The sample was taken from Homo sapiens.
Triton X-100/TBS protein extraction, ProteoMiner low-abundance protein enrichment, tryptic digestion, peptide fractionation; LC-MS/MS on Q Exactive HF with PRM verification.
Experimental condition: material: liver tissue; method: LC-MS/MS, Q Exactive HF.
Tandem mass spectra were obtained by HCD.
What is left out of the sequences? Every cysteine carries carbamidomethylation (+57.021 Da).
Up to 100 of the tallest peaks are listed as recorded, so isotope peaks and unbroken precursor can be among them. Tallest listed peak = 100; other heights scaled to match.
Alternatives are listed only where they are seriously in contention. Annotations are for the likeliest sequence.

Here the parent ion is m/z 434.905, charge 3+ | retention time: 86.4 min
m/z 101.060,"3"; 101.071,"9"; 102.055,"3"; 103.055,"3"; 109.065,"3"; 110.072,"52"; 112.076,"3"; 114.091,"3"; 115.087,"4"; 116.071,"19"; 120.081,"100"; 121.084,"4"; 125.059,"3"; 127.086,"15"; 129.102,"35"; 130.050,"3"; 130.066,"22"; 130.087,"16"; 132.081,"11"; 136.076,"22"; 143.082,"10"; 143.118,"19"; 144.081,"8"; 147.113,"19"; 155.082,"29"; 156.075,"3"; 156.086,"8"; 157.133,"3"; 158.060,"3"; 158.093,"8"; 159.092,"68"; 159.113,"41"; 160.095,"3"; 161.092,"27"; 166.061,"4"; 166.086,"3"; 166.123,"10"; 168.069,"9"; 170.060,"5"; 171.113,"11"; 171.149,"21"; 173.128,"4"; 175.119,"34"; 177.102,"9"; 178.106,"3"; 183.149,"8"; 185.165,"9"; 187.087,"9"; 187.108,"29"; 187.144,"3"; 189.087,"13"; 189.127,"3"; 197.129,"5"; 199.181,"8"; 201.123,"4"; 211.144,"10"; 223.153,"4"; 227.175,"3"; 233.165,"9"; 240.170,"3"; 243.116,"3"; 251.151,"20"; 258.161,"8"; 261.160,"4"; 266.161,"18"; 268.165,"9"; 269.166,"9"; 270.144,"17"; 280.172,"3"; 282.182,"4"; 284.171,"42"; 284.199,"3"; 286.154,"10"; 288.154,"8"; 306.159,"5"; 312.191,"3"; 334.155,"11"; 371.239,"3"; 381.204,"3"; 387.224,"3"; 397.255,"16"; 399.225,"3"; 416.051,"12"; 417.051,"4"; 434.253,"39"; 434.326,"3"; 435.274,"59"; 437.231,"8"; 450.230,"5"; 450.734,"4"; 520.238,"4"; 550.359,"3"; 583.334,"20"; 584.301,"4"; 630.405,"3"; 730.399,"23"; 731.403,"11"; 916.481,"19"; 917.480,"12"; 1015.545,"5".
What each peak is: 147.113 = y_1, 284.171 = y_2, 397.255 = y_3, 583.334 = y_4, 730.399 = y_5, 916.481 = y_6, 1015.545 = y_7, 189.087 = b_2, 288.154 = b_3, 387.224 = b_4, 129.102 = y_1-H2O, 130.087 = y_1-NH3, 266.161 = y_2-H2O, 450.230 = y_6-NH3^2, 270.144 = b_3-H2O, 161.092 = a_2, 159.113 = internal SV-CO, 187.108 = internal SV, 223.153 = internal LH-CO, 251.151 = internal LH, 258.161 = internal VW-CO, 286.154 = internal VW, 306.159 = internal WF-CO, 334.155 = internal WF, 437.231 = internal WLH, 584.301 = internal FWLH, 110.072 = imm H, 120.081 = imm F, 159.092 = imm W, 121.084 = imm F+i, 160.095 = imm W+i, 450.734 = y_6-NH3^2+i, 731.403 = y_5+i, 917.480 = y_6+i
Candidate: TSVVWFWLHK (99%)
Calculated mass: 1301.6921 Da
Share of listed intensity explained: 54%
Backbone bonds with an ion: 8 of 9
Observed mass: 1301.693 Da